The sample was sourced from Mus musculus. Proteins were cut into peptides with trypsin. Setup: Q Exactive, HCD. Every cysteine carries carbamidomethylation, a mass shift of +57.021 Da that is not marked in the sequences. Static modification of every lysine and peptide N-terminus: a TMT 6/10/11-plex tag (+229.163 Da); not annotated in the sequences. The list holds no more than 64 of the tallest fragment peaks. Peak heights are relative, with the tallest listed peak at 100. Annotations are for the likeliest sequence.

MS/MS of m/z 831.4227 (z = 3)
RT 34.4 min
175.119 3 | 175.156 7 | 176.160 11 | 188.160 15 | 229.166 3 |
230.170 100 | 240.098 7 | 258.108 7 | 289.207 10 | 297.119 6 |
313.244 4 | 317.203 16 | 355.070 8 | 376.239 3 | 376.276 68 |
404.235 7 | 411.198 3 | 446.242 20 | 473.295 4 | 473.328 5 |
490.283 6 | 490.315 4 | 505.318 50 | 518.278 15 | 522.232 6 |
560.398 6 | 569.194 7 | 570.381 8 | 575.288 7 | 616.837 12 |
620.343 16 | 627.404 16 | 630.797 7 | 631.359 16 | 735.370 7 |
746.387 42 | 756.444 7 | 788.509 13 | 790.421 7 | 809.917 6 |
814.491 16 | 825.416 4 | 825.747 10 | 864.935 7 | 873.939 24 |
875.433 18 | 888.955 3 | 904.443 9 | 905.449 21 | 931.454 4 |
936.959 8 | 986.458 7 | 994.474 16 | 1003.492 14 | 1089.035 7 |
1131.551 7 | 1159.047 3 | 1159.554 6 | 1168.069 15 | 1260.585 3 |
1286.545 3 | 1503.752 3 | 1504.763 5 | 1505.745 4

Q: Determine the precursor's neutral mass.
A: 2491.246 Da, which is the difference m/z − 1.00728 multiplied by 3.

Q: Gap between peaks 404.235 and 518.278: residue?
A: Gap: 114.043 | Match: asparagine (N) | Residue mass: 114.043

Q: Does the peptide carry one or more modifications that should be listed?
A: Modifications to report: none.

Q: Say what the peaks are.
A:
| m/z | ion |
|---|---|
| 376.28 | y1 |
| 505.32 | y2 |
| 620.34 | y3 |
| 735.37 | y4 |
| 446.24 | y5++ |
| 616.84 | y8++ |
| 873.94 | y12++ |
| 931.45 | y13++ |
| 317.20 | b1 |
| 404.24 | b2 |
| 518.28 | b3 |
| 631.36 | b4 |
| 746.39 | b5 |
| 875.43 | b6 |
| 1003.49 | b7 |
| 1131.55 | b8 |
| 1260.59 | b9 |
| 936.96 | b14++ |
| 994.47 | b15++ |
| 864.94 | y12-H2O++ |
| 986.46 | b7-NH3 |
| 289.21 | a1 |
| 376.24 | a2 |
| 490.28 | a3 |
| 825.42 | parent-H2O+++ |
| 825.75 | parent-NH3+++ |
| 240.10 | internal EQ-H2O |
| 258.11 | internal EQ |
| 230.17 | intact tag |

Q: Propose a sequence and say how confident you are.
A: SSNLDEQQELVERDDEK 99%
Probably mixed in: SEETLDEGPPK/2 at m/z 830.44, with y2 473.33, y3 570.38, b3 575.29, y4 627.40, y5 756.44, b6 904.44